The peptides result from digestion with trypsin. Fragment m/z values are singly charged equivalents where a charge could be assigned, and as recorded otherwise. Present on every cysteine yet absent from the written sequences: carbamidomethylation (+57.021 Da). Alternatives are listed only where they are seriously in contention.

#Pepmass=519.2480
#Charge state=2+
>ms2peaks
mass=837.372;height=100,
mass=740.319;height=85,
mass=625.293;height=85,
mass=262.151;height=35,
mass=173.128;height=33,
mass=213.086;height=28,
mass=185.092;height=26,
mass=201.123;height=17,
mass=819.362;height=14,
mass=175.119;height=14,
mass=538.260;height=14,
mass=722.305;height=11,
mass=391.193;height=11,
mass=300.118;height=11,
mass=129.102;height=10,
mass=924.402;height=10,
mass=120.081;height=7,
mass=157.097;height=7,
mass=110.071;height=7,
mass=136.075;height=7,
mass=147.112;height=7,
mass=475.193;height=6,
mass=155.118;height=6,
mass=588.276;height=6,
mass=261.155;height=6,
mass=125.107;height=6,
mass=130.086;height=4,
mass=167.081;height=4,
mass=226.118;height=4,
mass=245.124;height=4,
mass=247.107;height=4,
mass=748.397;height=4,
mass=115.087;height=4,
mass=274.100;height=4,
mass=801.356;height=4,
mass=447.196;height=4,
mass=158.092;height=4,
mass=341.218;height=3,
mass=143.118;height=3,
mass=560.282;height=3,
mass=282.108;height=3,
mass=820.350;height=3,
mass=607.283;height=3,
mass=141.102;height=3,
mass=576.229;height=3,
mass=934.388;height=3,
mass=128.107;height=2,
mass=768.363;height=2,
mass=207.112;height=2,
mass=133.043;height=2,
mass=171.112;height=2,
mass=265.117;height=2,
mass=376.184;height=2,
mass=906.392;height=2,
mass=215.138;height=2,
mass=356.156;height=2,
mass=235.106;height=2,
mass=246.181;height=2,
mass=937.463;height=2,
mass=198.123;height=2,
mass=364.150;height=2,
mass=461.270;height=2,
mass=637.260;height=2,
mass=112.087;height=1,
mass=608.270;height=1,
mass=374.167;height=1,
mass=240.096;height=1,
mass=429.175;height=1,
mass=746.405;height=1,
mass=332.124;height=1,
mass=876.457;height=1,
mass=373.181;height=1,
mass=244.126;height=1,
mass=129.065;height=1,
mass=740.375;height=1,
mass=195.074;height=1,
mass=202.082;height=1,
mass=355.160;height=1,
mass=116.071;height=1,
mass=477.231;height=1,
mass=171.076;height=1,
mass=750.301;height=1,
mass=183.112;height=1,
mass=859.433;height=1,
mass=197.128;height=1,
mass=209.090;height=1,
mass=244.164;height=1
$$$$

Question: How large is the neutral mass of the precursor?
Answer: 1036.481 Da = 2 × (m/z − 1.00728).

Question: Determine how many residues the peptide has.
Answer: Length: 9 residues.

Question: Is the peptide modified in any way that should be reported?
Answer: None to report.

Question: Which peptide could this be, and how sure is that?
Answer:
1. LSPDSFESR (confidence 0.99)

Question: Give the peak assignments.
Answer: 112.087 imm R-NH3; 120.081 imm F; 157.097 internal-SP-CO; 158.092 y1-NH3; 167.081 internal-SP-H2O; 173.128 a2; 175.119 y1; 183.112 b2-H2O; 185.092 internal-SP; 201.123 b2; 207.112 internal-SF-CO; 213.086 internal-PD; 235.106 internal-SF; 245.124 y2-NH3; 262.151 y2; 282.108 internal-SPD-H2O; 300.118 internal-SPD; 364.150 internal-SFE; 373.181 y3-H2O; 374.167 y3-NH3; 391.193 y3; 538.260 y4; 576.229 internal-PDSFE; 607.283 y5-H2O; 608.270 y5-NH3; 625.293 y5; 722.305 y6-H2O; 740.319 y6; 819.362 y7-H2O; 820.350 y7-NH3; 837.372 y7; 906.392 y8-H2O; 924.402 y8

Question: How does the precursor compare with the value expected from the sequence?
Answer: A theoretical m/z of 519.2485 puts the error at -1.1 ppm.